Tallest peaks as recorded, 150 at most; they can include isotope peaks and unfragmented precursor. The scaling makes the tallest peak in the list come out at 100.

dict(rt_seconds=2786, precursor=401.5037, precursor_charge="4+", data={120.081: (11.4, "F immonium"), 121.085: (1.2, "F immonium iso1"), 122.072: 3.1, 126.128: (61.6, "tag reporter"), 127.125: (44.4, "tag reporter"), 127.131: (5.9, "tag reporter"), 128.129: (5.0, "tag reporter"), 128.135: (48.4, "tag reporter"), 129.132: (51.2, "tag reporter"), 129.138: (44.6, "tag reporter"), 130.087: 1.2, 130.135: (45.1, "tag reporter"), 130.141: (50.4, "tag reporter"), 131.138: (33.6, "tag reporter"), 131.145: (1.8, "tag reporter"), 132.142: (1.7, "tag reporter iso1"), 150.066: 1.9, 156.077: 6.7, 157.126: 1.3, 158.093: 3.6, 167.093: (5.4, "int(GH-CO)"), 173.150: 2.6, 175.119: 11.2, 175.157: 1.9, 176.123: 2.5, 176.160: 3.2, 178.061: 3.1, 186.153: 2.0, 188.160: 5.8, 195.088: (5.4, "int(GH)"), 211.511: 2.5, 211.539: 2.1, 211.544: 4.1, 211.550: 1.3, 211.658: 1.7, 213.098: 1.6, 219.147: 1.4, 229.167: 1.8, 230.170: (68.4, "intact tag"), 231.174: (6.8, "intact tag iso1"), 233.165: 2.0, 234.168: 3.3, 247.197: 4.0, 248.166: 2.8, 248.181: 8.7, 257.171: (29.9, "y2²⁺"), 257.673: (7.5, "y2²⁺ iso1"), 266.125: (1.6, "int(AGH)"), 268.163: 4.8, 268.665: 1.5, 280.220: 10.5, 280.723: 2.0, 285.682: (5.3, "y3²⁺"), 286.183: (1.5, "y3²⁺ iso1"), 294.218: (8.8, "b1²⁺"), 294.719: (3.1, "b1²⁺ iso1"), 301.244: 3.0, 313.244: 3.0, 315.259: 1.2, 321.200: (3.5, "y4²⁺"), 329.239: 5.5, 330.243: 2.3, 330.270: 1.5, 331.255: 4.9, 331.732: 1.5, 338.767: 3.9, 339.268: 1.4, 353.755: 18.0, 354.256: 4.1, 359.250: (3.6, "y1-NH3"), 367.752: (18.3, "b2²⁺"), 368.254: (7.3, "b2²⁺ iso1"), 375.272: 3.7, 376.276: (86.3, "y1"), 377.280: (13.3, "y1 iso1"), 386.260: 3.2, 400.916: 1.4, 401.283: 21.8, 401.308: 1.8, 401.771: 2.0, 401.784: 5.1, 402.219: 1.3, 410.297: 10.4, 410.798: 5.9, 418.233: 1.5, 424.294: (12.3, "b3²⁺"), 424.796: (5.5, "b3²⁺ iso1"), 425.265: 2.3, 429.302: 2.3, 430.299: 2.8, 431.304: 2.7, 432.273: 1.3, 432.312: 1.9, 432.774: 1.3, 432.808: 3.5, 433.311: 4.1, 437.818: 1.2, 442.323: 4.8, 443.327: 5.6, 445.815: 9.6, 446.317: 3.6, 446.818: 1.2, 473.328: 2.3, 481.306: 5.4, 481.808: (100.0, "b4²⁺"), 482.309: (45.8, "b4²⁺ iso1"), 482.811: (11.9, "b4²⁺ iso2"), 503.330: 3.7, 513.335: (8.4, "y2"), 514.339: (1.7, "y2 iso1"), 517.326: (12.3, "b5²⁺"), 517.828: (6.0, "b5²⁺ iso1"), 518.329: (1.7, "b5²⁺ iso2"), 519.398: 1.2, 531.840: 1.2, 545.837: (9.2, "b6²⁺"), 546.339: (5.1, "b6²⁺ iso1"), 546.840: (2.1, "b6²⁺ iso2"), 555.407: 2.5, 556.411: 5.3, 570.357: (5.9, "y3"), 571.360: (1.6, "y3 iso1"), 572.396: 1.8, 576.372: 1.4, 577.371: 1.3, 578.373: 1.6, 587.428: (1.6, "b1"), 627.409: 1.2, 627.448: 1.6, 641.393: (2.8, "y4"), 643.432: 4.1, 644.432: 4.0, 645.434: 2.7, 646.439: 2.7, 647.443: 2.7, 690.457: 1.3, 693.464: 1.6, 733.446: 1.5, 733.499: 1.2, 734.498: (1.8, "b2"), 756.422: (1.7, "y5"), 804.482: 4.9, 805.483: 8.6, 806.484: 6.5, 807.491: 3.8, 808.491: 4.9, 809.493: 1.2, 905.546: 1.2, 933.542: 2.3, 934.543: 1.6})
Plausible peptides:
1) (tmt)-K(tmt)FLDAGHK(tmt) [99%]
Modified residues: a TMT 6/10/11-plex tag on the N-terminus, a TMT 6/10/11-plex tag on K1 and a TMT 6/10/11-plex tag on K8; Formula: C66[13C]12H126N15[15N]3O17; Theoretical neutral mass: 1601.9862 Da; Precursor mass error: -0.3 ppm; Explained intensity: 72%; Backbone bonds with an ion: 7 of 7; Source protein: Protein disulfide-isomerase A3 (Pdia3, P27773); Organism: Mus musculus; Order not fixed by the main ion series: none

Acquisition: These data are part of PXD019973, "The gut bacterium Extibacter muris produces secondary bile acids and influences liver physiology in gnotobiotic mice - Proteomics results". Sample origin: Mus musculus. Conditions of this sample: material: liver. Proteins were cut into peptides with trypsin. Analysis was carried out on Q Exactive HF.